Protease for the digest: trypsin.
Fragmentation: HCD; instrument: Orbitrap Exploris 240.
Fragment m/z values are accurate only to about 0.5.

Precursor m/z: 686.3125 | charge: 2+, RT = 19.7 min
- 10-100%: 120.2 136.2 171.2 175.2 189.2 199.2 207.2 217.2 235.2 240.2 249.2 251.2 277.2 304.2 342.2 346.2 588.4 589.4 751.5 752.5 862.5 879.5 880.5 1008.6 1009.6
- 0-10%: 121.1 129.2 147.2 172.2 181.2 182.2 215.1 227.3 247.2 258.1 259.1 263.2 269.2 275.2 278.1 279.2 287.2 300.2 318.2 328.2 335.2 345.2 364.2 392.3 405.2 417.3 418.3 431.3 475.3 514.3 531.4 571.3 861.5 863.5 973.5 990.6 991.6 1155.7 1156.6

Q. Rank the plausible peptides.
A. ESFEQYGNIER - confident

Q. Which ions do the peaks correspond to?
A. 175.2 [y1], 304.2 [y2], 417.3 [y3], 531.4 [y4], 588.4 [y5], 751.5 [y6], 879.5 [y7], 1008.6 [y8], 1155.7 [y9], 217.2 [b2], 364.2 [b3], 287.2 [y2-17], 514.3 [y4-17], 571.3 [y5-17], 861.5 [y7-18], 862.5 [y7-17], 990.6 [y8-18], 199.2 [b2-18], 346.2 [b3-18], 475.3 [b4-18], 189.2 [a2], 120.2 [F immonium], 136.2 [Y immonium], 589.4 [y5 13C], 752.5 [y6 13C], 863.5 [y7-17 13C], 880.5 [y7 13C], 1009.6 [y8 13C], 1156.6 [y9 13C]

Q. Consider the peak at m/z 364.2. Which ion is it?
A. You are looking at b3 at m/z 364.2, which corresponds to the first 3 residues (ESF), charge 1+.

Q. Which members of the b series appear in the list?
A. b2 and b3.

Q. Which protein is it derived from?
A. Heterogeneous nuclear ribonucleoprotein Q isoform X1 (LOC408775, A0A7M7L8S5), residues 357 to 367.

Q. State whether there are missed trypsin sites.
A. It has none.